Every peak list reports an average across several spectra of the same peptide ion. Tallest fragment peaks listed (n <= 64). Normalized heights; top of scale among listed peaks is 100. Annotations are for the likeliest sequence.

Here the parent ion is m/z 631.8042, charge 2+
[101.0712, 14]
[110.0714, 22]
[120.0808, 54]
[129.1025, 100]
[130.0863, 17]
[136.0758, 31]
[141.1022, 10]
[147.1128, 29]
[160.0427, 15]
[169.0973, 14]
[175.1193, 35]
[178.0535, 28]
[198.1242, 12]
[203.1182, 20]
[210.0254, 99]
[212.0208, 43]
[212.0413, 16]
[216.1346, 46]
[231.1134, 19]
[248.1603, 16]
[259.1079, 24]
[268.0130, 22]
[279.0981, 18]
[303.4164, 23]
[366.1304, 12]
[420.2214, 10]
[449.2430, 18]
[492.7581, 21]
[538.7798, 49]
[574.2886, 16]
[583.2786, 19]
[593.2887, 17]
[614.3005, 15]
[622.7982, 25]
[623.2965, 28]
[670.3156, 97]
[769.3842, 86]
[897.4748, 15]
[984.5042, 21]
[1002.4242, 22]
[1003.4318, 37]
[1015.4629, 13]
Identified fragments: 175.1193 = y1, 420.2214 = y4, 583.2786 = y5, 670.3156 = y6, 769.3842 = y7, 897.4748 = y8, 449.2430 = y8++, 984.5042 = y9, 492.7581 = y9++, 574.2886 = y10++, 279.0981 = b2, 366.1304 = b3, 593.2887 = b5, 622.7982 = p-H2O++, 623.2965 = p-NH3++, 136.0758 = Y immonium
Call: DYSKVSYSSAR
Match confidence: firm, 99%
Other candidates: none close
Formula: C54H83N15O20; Theoretical neutral mass: 1261.5939 Da; Order not fixed by the main ion series: S8-A10

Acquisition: Sample species: Escherichia coli. Precursor fragmentation: HCD.